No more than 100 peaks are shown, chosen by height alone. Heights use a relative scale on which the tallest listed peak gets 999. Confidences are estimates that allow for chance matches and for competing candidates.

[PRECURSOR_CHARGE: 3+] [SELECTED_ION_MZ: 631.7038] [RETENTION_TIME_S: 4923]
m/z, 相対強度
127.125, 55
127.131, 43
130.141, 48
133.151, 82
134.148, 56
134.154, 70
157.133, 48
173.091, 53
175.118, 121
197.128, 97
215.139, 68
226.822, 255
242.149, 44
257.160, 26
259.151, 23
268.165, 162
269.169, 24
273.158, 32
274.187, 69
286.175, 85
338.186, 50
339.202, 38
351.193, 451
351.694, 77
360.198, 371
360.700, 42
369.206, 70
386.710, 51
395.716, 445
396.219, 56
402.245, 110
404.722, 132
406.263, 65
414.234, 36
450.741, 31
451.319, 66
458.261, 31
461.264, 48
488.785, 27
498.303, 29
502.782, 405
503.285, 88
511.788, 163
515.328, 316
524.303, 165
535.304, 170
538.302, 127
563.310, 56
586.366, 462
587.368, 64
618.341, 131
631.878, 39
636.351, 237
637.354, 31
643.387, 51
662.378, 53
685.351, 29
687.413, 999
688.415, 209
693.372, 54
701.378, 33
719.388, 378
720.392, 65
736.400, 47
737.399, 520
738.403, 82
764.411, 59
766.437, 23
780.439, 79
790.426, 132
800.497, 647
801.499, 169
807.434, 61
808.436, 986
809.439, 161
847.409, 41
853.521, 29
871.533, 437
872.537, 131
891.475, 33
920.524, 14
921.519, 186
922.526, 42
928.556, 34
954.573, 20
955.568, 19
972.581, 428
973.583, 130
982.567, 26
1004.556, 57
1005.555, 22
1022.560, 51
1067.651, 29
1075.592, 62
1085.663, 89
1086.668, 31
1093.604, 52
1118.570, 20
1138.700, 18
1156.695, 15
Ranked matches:
1. (+304.21)-TETTALTAITALQVR - secure
Calculated mass: 1892.0903 Da
Mass error: -0.4 ppm
Intensity explained: 69%
Bonds covered: 14 of 14
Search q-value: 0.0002
Measured neutral mass: 1892.090 Da
Stretches of unproven order: none
Assigned peaks: 687.413 is y6, 808.436 is b5, 800.497 is y7, 737.399 is b4, 586.366 is y5, 871.533 is y8, 972.581 is y9, 719.388 is b4-H2O, 515.328 is y4, 636.351 is b3, 688.415 is y6 13C, 921.519 is b6, 535.304 is b2, 801.499 is y7 13C, 268.165 is int(TAL-H2O), 809.439 is b5 13C, 790.426 is b5-H2O, 618.341 is b3-H2O, 872.537 is y8 13C, 973.583 is y9 13C, 175.118 is y1, 402.245 is y3, 197.128 is int(LT-H2O), 1085.663 is y10, 286.175 is int(TAL), 133.151 is reporter, 738.403 is b4 13C, 780.439 is a5, 134.154 is reporter, 274.187 is y2, 215.139 is int(LT), 720.392 is b4-H2O 13C, 406.263 is b1, 587.368 is y5 13C, 1075.592 is b8-H2O, 1004.556 is b7-H2O, 134.148 is reporter, 127.125 is reporter, 173.091 is int(TA), 1093.604 is b8, 1022.560 is b7, 130.141 is reporter, 242.149 is int(LQ), 127.131 is reporter, 922.526 is b6 13C, 414.234 is int(TALQ), 637.354 is b3 13C, 1086.668 is y10 13C, 1067.651 is y10-H2O, 853.521 is y8-H2O, 498.303 is y4-NH3, 257.160 is y2-NH3, 269.169 is int(TAL-H2O) 13C, 1005.555 is b7-H2O 13C, 954.573 is y9-H2O, 1138.700 is y11-H2O, 1156.695 is y11

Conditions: enzyme=trypsin. Instrument = Orbitrap Fusion Lumos.